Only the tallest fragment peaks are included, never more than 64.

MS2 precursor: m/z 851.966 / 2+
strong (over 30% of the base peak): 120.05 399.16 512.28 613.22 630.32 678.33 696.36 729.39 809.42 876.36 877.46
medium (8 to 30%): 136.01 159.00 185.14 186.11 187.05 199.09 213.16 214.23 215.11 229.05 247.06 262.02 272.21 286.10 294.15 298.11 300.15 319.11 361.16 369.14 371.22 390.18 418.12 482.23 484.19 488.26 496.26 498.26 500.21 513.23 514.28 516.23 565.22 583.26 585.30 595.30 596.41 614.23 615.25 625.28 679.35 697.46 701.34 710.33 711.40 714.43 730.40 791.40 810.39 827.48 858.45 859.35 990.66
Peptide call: LGEVITTIPTIGFNVE, probability 99%
Elemental formula: C78H127N17O25; Theoretical neutral mass: 1701.9189 Da; Matched intensity: 54%; Neutral mass: 1701.917 Da
Interpreted peaks: 247.06 y2 | 361.16 y3 | 565.22 y5 | 678.33 y6 | 876.36 y8 | 300.15 b3 | 399.16 b4 | 512.28 b5 | 613.22 b6 | 714.43 b7 | 827.48 b8 | 229.05 y2-H2O | 858.45 y8-H2O | 859.35 y8-NH3 | 595.30 b6-H2O | 696.36 b7-H2O | 809.42 b8-H2O | 272.21 a3 | 371.22 a4 | 484.19 a5 | 585.30 a6 | 120.05 F immonium | 513.23 b5 13C | 614.23 b6 13C | 679.35 y6 13C | 697.46 b7-H2O 13C | 810.39 b8-H2O 13C | 877.46 y8 13C

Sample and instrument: Material from Saccharomyces cerevisiae was analysed. Sample details: material: chromatin fraction. The protease here was trypsin. Mass spectrometer Orbitrap Fusion, fragmentation HCD. Fragment masses are of low resolution, good to about 0.5 m/z.